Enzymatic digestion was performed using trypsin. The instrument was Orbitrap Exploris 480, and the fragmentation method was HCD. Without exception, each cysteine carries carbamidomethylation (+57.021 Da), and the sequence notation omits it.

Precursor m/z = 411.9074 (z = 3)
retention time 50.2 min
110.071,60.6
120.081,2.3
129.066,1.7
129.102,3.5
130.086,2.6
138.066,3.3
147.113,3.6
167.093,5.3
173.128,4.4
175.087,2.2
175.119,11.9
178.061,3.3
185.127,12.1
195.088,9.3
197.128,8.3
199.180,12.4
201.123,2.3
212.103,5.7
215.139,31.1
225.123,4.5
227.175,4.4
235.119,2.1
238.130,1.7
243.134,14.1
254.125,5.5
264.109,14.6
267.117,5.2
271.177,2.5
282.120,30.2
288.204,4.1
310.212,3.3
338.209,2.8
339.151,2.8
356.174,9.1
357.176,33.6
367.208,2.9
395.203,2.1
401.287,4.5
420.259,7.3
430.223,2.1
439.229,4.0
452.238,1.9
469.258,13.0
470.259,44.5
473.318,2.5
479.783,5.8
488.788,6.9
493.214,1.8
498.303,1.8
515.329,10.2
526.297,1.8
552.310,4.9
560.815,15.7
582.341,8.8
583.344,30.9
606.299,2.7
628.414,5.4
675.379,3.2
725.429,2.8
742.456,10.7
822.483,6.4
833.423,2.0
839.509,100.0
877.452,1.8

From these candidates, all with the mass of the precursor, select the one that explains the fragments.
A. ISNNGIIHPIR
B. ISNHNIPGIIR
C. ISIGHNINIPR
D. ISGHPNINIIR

D fits best. Matching the b and y ions to the spectrum gives 4 for A, 6 for B, 3 for C and 14 for D.

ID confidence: very high
Annotated peaks: 175.119 [y1], 288.204 [y2], 401.287 [y3], 515.329 [y4], 628.414 [y5], 742.456 [y6], 839.509 [y7], 420.259 [y7 2+], 488.788 [y8 2+], 560.815 [y10 2+], 201.123 [b2], 395.203 [b4], 606.299 [b6], 833.423 [b8], 271.177 [y2-NH3], 498.303 [y4-NH3], 725.429 [y6-NH3], 822.483 [y7-NH3], 173.128 [a2], 367.208 [a4], 167.093 [GH-CO internal], 195.088 [GH internal], 199.180 [II-CO internal], 212.103 [PN internal], 227.175 [II internal], 235.119 [HP internal], 264.109 [SGH-H2O internal], 282.120 [SGH internal], 439.229 [PNIN internal], 552.310 [PNINI internal], 110.071 [imm(H)]